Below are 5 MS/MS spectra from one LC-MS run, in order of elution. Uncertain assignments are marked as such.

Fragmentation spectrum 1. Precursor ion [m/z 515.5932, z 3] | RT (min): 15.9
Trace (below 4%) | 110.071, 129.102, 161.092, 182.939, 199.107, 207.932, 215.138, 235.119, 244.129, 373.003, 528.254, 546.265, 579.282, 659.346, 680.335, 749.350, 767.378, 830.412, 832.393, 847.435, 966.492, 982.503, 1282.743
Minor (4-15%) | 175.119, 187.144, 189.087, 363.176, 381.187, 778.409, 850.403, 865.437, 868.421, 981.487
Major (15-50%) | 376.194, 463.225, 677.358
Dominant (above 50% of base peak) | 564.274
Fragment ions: 175.119 = y1 | 376.194 = y3 | 463.225 = y4 | 564.274 = y5 | 677.358 = y6 | 778.409 = y7 | 865.437 = y8 | 966.492 = y9 | 244.129 = b2 | 381.187 = b3 | 579.282 = b5 | 680.335 = b6 | 868.421 = b8 | 546.265 = y5-H2O | 659.346 = y6-H2O | 847.435 = y8-H2O | 363.176 = b3-H2O | 749.350 = b7-H2O | 850.403 = b8-H2O | 161.092 = int. TS-CO | 187.144 = int. TL-CO | 189.087 = int. TS | 199.107 = int. PT | 215.138 = int. TL | 235.119 = int. HP | 110.071 = Imm-H
Likeliest peptide: KDHPTTSTLTSSNR
Probability: 0.99
Alternative assignments: nothing close

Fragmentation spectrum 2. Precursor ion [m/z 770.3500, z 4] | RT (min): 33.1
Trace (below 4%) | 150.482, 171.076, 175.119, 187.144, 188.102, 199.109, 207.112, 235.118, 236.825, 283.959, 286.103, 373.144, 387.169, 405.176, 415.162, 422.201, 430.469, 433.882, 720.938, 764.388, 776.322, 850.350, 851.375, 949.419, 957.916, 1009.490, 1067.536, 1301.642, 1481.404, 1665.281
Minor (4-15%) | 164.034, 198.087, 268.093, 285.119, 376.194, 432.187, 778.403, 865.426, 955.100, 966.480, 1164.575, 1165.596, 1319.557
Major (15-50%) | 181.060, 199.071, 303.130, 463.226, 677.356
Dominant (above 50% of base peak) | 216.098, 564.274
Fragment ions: 175.119 = y1 | 376.194 = y3 | 463.226 = y4 | 564.274 = y5 | 677.356 = y6 | 778.403 = y7 | 865.426 = y8 | 966.480 = y9 | 1067.536 = y10 | 1164.575 = y11 | 1301.642 = y12 | 955.100 = y26³⁺ | 216.098 = b2 | 303.130 = b3 | 957.916 = b17²⁺ | 198.087 = b2-H2O | 199.071 = b2-NH3 | 285.119 = b3-H2O | 286.103 = b3-NH3 | 432.187 = b4-H2O | 188.102 = a2 | 199.109 = int. PT | 235.118 = int. HP
Likeliest peptide: SQSFSTSHEGLEEDKDHPTTSTLTSSNR
Probability: 0.90
Alternative assignments: nothing close

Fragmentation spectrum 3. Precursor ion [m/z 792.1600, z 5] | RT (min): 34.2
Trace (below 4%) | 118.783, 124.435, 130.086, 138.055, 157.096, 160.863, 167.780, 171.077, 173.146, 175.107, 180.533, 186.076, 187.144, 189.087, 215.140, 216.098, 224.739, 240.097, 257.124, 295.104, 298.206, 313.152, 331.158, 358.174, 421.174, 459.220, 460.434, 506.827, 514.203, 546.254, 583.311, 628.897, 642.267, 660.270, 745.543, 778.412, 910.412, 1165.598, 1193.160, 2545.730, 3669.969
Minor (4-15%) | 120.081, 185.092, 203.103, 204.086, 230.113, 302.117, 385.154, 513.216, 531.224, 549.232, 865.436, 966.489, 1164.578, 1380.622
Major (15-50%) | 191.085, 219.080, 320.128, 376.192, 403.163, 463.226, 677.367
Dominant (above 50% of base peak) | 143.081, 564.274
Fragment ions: 376.192 = y3 | 463.226 = y4 | 564.274 = y5 | 677.367 = y6 | 778.412 = y7 | 865.436 = y8 | 966.489 = y9 | 1164.578 = y11 | 219.080 = b2 | 320.128 = b3 | 421.174 = b4 | 549.232 = b5 | 546.254 = y5-H2O | 302.117 = b3-H2O | 403.163 = b4-H2O | 531.224 = b5-H2O | 660.270 = b6-NH3 | 191.085 = a2 | 171.077 = int. ST-H2O | 175.107 = int. TT-CO | 185.092 = int. TT-H2O | 187.144 = int. TL-CO | 189.087 = int. ST | 203.103 = int. TT | 215.140 = int. TL | 216.098 = int. QS | 230.113 = int. TQ | 257.124 = int. QQ | 313.152 = int. TTQ-H2O | 331.158 = int. TTQ | 358.174 = int. TQQ | 459.220 = int. TTQQ | 120.081 = Imm-F
Likeliest peptide: SMTTQQSNSQSFSTSHEGLEEDKDHPTTSTLTSSNR at M+1
Probability: 0.80
Alternative assignments: nothing close

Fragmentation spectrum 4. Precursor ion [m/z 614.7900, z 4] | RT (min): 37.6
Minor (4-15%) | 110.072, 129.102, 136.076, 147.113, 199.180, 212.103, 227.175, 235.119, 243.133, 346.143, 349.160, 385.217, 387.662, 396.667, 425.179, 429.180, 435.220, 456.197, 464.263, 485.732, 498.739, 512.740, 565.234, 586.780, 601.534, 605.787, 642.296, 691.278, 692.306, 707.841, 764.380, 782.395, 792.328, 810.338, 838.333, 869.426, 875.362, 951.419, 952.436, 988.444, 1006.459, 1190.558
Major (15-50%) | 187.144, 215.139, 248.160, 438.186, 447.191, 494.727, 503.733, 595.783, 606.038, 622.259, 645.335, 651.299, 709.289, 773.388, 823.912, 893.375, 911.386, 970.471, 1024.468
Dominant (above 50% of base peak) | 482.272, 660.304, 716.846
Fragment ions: 147.113 = y1 | 248.160 = y2 | 385.217 = y3 | 482.272 = y4 | 645.335 = y5 | 782.395 = y6 | 869.426 = y7 | 435.220 = y7²⁺ | 970.471 = y8 | 1190.558 = y10 | 595.783 = y10²⁺ | 660.304 = y11²⁺ | 716.846 = y12²⁺ | 773.388 = y13²⁺ | 823.912 = y14²⁺ | 212.103 = b2 | 349.160 = b3 | 565.234 = b5 | 622.259 = b6 | 709.289 = b7 | 810.338 = b8 | 911.386 = b9 | 456.197 = b9²⁺ | 1024.468 = b10 | 512.740 = b10²⁺ | 129.102 = y1-H2O | 464.263 = y4-H2O | 764.380 = y6-H2O | 586.780 = y10-H2O²⁺ | 651.299 = y11-H2O²⁺ | 707.841 = y12-H2O²⁺ | 691.278 = b7-H2O | 346.143 = b7-H2O²⁺ | 792.328 = b8-H2O | 396.667 = b8-H2O²⁺ | 893.375 = b9-H2O | 447.191 = b9-H2O²⁺ | 1006.459 = b10-H2O | 503.733 = b10-H2O²⁺ | 187.144 = int. TL-CO | 199.180 = int. LL-CO | 215.139 = int. TL | 227.175 = int. LL | 235.119 = int. PH | 243.133 = int. LE | 110.072 = Imm-H | 136.076 = Imm-Y
Likeliest peptide: PNHSEGSTTLLEGYTSHYPHTK
Probability: 0.99
Alternative assignments: nothing close

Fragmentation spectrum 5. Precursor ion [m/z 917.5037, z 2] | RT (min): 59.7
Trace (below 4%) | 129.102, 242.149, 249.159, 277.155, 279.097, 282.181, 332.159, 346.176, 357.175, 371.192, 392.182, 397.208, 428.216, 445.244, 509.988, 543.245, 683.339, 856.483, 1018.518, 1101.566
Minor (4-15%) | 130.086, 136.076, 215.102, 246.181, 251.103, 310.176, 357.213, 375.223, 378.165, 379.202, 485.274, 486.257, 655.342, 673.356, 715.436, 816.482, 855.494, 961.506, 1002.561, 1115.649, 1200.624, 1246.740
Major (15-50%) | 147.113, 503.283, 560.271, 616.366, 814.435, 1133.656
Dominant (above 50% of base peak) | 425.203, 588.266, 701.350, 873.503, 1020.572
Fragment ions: 147.113 = y1 | 246.181 = y2 | 375.223 = y3 | 129.102 = y1-H2O | 130.086 = y1-NH3 | 357.213 = y3-H2O
Likeliest peptide: [+42.0106]-SEDVDIIFTRLKEVK
Probability: 0.60
Alternative assignments: nothing close

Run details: Organism of origin: Homo sapiens. How were the ions fragmented? By HCD.